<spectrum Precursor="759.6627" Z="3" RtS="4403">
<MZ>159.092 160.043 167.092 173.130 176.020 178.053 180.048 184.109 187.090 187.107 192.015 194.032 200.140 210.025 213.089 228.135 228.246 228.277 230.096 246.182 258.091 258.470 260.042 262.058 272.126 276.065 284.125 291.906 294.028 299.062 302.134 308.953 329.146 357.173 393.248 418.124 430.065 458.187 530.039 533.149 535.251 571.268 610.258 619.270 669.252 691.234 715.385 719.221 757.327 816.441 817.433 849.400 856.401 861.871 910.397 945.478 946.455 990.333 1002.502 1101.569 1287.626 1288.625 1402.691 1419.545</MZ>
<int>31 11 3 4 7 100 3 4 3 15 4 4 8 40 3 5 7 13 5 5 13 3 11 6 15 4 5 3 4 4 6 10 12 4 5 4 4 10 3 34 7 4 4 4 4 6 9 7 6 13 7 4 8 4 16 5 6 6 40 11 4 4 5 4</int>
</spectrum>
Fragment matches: 159.092: Imm-W | 246.182: y2 | 272.126: b2 | 284.125: int GEP | 329.146: b3 | 393.248: y3 | 418.124: int PC(+57.02)C(+57.02) | 458.187: b4 | 533.149: int PC(+57.02)C(+57.02)D | 715.385: y7 | 816.441: y8 | 861.871: y15^2 | 910.397: y16^2 | 945.478: y9 | 990.333: b8 | 1002.502: y10 | 1101.569: y11 | 1287.626: y12 | 1288.625: y12 isotope | 1402.691: y13
Shortlist: {"(+57.02)-VDGEPC(+57.02)C(+57.02)DWVGETGAGHFVK": 0.65, "VD(+57.02)GEPC(+57.02)C(+57.02)DWVGETGAGHFVK": 0.05}
The peaks do not settle the modification site.
Observed mass: 2275.966 Da

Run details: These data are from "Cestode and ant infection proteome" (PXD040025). Source species: Temnothorax nylanderi. Digestion was done with trypsin. Fragmentation: HCD; instrument: Q Exactive HF.